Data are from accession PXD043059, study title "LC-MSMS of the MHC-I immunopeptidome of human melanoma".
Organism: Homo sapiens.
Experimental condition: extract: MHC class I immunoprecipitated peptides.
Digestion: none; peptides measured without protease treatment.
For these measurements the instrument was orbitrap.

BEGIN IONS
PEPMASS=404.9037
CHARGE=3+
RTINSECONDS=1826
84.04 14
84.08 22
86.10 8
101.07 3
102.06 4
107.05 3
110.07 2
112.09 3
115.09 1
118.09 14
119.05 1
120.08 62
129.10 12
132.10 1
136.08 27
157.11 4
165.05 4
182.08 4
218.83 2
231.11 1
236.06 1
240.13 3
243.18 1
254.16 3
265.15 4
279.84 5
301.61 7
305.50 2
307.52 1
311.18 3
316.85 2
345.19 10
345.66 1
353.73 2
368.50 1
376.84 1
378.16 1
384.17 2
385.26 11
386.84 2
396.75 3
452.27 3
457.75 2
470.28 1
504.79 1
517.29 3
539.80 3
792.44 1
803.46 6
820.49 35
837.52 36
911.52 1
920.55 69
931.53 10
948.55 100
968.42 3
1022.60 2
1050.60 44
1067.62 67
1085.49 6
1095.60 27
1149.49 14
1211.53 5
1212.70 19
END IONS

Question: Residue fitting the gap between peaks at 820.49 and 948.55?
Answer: The gap is 128.06, which matches glutamine (Q), residue mass 128.06.

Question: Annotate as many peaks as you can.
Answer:
948.55: b8
920.55: a8
120.08: Imm-F
820.49: b7
84.08: Imm-K-NH3
84.04: Imm-Q-NH3
118.09: y1
931.53: b8-NH3
803.46: b7-NH3
265.15: y2
101.07: Imm-Q
112.09: Imm-R-NH3
254.16: b2
539.80: b9-NH3^2
353.73: b6^2

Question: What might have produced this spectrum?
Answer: RPKRPANQFV
P(correct): 0.99

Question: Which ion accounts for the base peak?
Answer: The peak at m/z 948.55 is the ion b8, which here means the first 8 residues (RPKRPANQ), charge 1+.

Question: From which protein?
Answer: Casein kinase II subunit beta (CSNK2B, P67870), residues 175 to 184.

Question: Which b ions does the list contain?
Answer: b2, b6, b7 and b8.